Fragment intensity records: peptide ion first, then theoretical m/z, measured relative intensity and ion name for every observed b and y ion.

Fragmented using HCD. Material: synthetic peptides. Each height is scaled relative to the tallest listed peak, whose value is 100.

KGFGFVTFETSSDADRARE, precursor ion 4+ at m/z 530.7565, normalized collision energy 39
148.060   21 = y1
186.124   3 = b2
266.154   27 = y4^2+
304.162   4 = y2
307.146   1 = y8^3+
323.667   2 = y5^2+
333.192   5 = b3
359.186   45 = y6^2+
369.203   3 = b7^2+
375.199   6 = y3
390.214   9 = b4
416.699   6 = y7^2+
460.215   16 = y8^2+
503.731   34 = y9^2+
531.300   13 = y4
537.282   48 = b5
554.255   100 = y10^2+
618.776   64 = y11^2+
636.350   25 = b6
692.310   32 = y12^2+
717.364   2 = y6
737.398   14 = b7
742.834   12 = y13^2+
884.466   4 = b8

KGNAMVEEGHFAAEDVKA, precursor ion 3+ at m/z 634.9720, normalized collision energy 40
186.124   10 = b2
218.150   95 = y2
300.167   10 = b3
317.218   25 = y3
371.204   15 = b4
502.244   25 = b5
527.243   100 = b10^2+
587.280   15 = y11^2+
600.777   25 = b11^2+
636.296   25 = b12^2+
671.814   10 = b13^2+
703.362   5 = y7
730.355   15 = b7
793.849   10 = b15^2+
859.398   10 = b8
916.419   50 = b9
1053.478   15 = b10

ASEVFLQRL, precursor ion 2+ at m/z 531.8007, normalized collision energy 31
132.102   14 = y1
159.076   12 = b2
288.119   19 = b3
288.203   8 = y2
338.711   3 = y5^2+
387.187   6 = b4
416.262   22 = y3
529.346   39 = y4
676.414   100 = y5
775.482   46 = y6
904.525   20 = y7
991.557   3 = y8

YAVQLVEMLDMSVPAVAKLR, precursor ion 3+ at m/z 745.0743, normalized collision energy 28
175.119   3 = y1
235.108   43 = b2
288.203   2 = y2
334.176   12 = b3
377.750   37 = y7^2+
416.298   3 = y3
427.285   3 = y8^2+
462.235   10 = b4
487.335   6 = y4
536.321   4 = y10^2+
575.319   12 = b5
586.404   3 = y5
593.834   5 = y11^2+
650.376   7 = y12^2+
657.441   3 = y6
674.387   12 = b6
715.897   13 = y13^2+
754.493   100 = y7
780.418   29 = y14^2+
803.430   4 = b7
829.952   39 = y15^2+
853.562   9 = y8
886.494   39 = y16^2+
934.470   4 = b8
940.594   18 = y9
950.523   25 = y17^2+
1000.058   14 = y18^2+
1035.576   5 = y19^2+
1047.554   4 = b9
1071.634   9 = y10
1162.581   7 = b10
1186.661   11 = y11
1299.745   5 = y12